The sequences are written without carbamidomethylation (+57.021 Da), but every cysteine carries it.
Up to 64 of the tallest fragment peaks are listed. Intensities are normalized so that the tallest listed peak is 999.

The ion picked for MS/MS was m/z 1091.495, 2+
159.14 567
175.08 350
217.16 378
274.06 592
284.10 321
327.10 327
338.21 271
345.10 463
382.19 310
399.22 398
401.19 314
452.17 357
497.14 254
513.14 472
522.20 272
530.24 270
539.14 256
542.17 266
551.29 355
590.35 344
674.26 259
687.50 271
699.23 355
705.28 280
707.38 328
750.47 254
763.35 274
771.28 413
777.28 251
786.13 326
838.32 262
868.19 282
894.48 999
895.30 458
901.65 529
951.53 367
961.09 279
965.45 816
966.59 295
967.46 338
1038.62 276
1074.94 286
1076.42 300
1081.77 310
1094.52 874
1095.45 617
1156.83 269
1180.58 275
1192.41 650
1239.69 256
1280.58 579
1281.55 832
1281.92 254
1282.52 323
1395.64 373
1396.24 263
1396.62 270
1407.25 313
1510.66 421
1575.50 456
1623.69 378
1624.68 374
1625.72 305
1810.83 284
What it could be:
1. SEGVWNNDWEASQELVYR - 99%
Formula: C96H136N26O33 | Intensity explained: 36% | Cleavages seen: 10 of 17 | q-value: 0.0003 | Taxon: Trichodesmium erythraeum | Stretches of unproven order: S1-E2, V4-W5, S12-V16
Assigned peaks:
- immonium W, 159.14
- y1, 175.08
- b2, 217.16
- b3, 274.06
- y2, 338.21
- a4, 345.10
- b5-NH3, 542.17
- y7, 894.48
- y7 13C, 895.30
- y8, 965.45
- y8 13C, 966.59
- y9, 1094.52
- y9 13C, 1095.45
- y10, 1280.58
- y11, 1395.64
- y13, 1623.69
- y13 13C, 1624.68

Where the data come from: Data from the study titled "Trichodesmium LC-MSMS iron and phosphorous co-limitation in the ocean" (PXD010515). Source species: Trichodesmium erythraeum IMS101. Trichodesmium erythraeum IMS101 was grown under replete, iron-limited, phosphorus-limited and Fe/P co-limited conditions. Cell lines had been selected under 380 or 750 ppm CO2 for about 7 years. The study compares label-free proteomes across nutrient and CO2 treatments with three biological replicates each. Experimental condition: strain: IMS101. The sample was digested using trypsin. Instrument = Orbitrap Fusion. Fragments were measured at unit resolution, so match them within 0.5 m/z.